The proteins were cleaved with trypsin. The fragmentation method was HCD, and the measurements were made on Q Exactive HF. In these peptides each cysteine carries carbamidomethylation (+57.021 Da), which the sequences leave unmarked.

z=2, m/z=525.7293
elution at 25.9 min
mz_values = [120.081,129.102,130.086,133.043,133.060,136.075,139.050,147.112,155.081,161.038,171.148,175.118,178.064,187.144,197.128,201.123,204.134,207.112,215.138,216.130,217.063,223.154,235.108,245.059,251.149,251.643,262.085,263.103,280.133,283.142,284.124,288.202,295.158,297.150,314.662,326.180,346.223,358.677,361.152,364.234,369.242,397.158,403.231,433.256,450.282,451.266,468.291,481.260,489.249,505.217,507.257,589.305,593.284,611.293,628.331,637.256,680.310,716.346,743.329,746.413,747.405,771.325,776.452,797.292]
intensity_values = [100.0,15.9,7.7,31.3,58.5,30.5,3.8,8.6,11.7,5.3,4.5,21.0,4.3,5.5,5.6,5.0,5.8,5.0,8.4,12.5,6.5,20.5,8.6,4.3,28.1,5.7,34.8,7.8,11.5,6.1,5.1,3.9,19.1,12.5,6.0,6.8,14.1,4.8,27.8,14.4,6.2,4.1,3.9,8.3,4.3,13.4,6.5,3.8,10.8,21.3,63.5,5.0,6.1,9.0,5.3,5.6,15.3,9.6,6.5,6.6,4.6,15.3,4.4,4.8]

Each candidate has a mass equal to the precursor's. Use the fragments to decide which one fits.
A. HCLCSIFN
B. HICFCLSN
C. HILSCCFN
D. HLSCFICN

C.

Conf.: 99%
Peak identities: y1 133.06, b2 251.15, b3 364.23, b4 451.27, b5 611.29, b6 771.33, y2-NH3 263.10, b3-H2O 346.22, b4-H2O 433.26, b5-H2O 593.28, a2 223.15, a6 743.33, internal-LSC 361.15, imm F 120.08, imm C(cam) 133.04